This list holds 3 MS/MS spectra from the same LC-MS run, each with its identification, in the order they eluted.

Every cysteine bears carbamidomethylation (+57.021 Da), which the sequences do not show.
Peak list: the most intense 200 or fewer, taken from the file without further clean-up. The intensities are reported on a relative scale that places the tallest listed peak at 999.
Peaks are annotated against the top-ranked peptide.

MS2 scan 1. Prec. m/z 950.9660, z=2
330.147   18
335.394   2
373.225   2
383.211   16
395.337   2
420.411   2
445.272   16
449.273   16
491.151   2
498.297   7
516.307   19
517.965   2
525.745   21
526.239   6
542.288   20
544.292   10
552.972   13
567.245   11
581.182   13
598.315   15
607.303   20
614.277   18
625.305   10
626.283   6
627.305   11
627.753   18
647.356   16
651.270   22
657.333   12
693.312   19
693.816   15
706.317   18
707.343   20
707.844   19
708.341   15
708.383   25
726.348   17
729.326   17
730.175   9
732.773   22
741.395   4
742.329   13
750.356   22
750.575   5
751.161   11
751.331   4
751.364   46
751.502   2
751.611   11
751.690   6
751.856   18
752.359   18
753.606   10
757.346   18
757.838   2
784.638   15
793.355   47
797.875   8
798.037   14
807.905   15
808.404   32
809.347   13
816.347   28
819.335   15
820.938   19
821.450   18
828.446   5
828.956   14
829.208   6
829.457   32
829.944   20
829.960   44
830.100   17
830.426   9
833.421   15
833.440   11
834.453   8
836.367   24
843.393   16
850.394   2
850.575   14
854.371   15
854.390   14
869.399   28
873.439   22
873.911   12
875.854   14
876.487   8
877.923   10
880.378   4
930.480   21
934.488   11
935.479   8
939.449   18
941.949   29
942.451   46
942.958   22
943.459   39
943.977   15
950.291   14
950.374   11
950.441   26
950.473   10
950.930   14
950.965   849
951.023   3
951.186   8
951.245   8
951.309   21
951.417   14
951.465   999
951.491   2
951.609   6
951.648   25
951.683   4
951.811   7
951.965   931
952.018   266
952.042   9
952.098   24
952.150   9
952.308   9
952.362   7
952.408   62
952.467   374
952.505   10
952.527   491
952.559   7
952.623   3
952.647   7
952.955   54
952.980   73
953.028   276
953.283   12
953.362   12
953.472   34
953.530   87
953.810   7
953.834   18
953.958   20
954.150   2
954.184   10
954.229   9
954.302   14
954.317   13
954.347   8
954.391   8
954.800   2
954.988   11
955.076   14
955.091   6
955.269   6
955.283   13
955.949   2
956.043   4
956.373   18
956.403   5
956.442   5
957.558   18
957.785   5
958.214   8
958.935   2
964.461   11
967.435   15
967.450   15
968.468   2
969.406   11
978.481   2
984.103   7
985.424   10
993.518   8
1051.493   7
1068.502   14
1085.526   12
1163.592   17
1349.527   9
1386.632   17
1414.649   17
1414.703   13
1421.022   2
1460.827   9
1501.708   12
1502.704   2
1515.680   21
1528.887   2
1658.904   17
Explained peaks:
m/z 383.211: b4-H2O+
m/z 445.272: y5+
m/z 516.307: y6+
m/z 525.745: b10-H2O++
m/z 526.239: b10-NH3++
m/z 607.303: b6-H2O+
m/z 625.305: b6+
m/z 647.356: y7+
m/z 693.312: b12++
m/z 693.816: b12++ iso1
m/z 707.343: y13++
m/z 707.844: y13++ iso1
m/z 708.341: y13++ iso2
m/z 757.346: b14++
m/z 833.440: y8+
m/z 836.367: b8-H2O+
m/z 854.390: b8+
m/z 869.399: b17-NH3++
m/z 877.923: b17++
m/z 934.488: y9+
m/z 941.949: precursor-H2O++
m/z 942.451: precursor-NH3++
m/z 942.958: precursor-NH3++ iso1
m/z 943.459: precursor-NH3++ iso2
m/z 950.965: precursor++
m/z 967.450: b9+
m/z 1051.493: b10-NH3+
m/z 1068.502: b10+
Top candidate: GVMLSHDNITWMAGAVAK - almost certain, 99%

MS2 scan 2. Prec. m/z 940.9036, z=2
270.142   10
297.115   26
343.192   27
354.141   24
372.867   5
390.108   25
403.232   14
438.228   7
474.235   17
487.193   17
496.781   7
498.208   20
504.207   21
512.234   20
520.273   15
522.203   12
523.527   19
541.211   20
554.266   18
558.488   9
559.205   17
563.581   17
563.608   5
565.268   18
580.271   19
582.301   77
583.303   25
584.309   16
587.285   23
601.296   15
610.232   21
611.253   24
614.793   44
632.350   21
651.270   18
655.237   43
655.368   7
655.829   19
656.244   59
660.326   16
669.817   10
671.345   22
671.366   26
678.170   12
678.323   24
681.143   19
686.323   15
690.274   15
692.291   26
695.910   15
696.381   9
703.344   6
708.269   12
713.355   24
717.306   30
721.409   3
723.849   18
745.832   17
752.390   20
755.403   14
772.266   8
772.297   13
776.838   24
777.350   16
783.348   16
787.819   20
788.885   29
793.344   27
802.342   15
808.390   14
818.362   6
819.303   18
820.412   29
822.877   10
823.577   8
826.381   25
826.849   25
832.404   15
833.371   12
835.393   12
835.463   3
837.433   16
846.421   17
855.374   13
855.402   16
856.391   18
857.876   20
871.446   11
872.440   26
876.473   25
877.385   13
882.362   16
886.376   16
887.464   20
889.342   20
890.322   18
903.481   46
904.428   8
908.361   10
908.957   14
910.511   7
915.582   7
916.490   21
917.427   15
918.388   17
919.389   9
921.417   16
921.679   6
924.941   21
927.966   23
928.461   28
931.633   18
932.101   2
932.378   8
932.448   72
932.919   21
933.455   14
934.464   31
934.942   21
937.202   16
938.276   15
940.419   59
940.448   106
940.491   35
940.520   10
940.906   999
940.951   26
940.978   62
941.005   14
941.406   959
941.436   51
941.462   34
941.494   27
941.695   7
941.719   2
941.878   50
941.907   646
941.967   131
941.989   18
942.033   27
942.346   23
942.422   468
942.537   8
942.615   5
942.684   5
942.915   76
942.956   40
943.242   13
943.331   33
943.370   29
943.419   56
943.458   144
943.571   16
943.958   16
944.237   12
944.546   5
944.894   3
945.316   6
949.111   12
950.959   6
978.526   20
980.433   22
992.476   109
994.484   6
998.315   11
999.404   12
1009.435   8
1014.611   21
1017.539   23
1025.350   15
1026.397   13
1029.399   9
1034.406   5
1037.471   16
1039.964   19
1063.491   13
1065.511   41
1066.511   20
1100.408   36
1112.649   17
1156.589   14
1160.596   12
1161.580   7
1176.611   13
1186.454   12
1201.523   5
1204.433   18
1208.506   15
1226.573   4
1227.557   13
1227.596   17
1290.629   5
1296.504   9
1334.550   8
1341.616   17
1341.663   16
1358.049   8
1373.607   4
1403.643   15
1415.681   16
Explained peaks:
m/z 297.115: b4+
m/z 354.141: b5+
m/z 522.203: b6-H2O+
m/z 565.268: y4-NH3+
m/z 582.301: y4+
m/z 583.303: y4+ iso1
m/z 584.309: y4+ iso2
m/z 655.237: b7+
m/z 690.274: b13-NH3++
m/z 855.402: y6+
m/z 889.342: b9+
m/z 932.378: precursor-NH3++
m/z 940.906: precursor++
m/z 992.476: y7+
m/z 1026.397: b10+
m/z 1063.491: y8+
m/z 1186.454: b11+
m/z 1226.573: y9+
m/z 1341.616: y10+
Top candidate: (-17.03)-QGAGGWDYAHCLPYFR - highly likely, 90%

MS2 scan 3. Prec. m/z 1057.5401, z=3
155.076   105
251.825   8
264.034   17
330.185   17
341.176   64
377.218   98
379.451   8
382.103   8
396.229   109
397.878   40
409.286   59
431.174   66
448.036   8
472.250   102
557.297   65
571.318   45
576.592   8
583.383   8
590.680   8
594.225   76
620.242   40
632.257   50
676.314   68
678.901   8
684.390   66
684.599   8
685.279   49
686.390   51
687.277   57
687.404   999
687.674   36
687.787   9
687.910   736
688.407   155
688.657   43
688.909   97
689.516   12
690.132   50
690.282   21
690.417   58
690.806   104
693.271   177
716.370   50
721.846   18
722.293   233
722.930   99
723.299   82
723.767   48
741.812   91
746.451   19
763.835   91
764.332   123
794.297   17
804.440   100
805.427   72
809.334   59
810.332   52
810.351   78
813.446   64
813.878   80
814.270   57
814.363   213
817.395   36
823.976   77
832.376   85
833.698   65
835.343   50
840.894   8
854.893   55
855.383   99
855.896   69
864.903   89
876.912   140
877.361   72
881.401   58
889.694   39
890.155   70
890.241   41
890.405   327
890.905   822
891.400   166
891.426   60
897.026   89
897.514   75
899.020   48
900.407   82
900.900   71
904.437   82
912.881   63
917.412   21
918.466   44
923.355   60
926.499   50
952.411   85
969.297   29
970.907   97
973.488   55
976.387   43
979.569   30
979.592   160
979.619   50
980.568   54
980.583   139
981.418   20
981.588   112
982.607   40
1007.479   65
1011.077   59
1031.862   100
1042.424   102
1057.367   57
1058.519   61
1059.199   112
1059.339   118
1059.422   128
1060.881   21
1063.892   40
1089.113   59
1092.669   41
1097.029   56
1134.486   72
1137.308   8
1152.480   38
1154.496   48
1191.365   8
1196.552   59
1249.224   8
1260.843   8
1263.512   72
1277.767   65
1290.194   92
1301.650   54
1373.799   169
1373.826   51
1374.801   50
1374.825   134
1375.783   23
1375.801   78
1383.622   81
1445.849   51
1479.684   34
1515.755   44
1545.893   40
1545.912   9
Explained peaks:
m/z 431.174: b4+
m/z 571.318: y5+
m/z 678.901: y13-NH3++
m/z 684.390: y6+
m/z 687.404: y13++
m/z 687.910: y13++ iso1
m/z 688.407: y13++ iso2
m/z 688.909: y13++ iso3
m/z 722.293: b6+
m/z 722.930: y14++
m/z 723.299: b6+ iso1
m/z 809.334: b7+
m/z 810.332: b7+ iso1
m/z 976.387: b9-H2O+
m/z 979.592: y9+
m/z 1089.113: y21++
m/z 1092.669: y10+
m/z 1134.486: b11-H2O+
m/z 1152.480: b11+
m/z 1263.512: b12-NH3+
m/z 1373.826: y13+
m/z 1545.893: y15+
Top candidate: ATEEYQSGQGTQVFVTAPPSLPVVIGPLER - highly likely, 90%

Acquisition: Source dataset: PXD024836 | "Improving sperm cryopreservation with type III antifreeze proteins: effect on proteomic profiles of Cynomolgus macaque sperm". Conditions of this sample: organism: Macaca fascicularis; material: sperm. Proteins were subjected to digestion with trypsin. Instrument of acquisition: timsTOF Pro.